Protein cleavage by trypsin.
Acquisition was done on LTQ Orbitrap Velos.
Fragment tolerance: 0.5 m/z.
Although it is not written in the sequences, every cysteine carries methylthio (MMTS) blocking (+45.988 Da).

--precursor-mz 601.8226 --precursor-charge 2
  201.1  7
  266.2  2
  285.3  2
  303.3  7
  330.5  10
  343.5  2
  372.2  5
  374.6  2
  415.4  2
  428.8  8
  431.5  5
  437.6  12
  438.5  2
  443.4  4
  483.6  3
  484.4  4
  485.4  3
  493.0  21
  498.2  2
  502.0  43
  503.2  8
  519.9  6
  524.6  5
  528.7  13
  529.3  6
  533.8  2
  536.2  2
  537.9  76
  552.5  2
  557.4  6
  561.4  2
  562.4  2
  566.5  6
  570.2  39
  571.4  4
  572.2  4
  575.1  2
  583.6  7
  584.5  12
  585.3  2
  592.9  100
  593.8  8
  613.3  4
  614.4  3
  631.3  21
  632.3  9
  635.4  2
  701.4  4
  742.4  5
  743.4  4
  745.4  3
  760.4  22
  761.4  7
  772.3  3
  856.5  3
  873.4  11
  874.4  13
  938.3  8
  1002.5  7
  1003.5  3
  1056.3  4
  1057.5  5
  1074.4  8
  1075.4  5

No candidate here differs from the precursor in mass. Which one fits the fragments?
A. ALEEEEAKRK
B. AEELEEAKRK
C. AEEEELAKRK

Best fit: B

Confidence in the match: 99%
Peak assignments:
mz,ion
201.1,b2
303.3,y2
437.6,y7^2
493.0,y8-18^2
502.0,y8^2 or y4
528.7,b9^2
566.5,y9^2
572.2,b5
592.9,p-18^2
613.3,y5-18
631.3,y5
632.3,y5 isotope
701.4,b6
742.4,y6-18
760.4,y6
761.4,y6 isotope
772.3,b7
856.5,y7-17
873.4,y7
1002.5,y8
1003.5,y8 isotope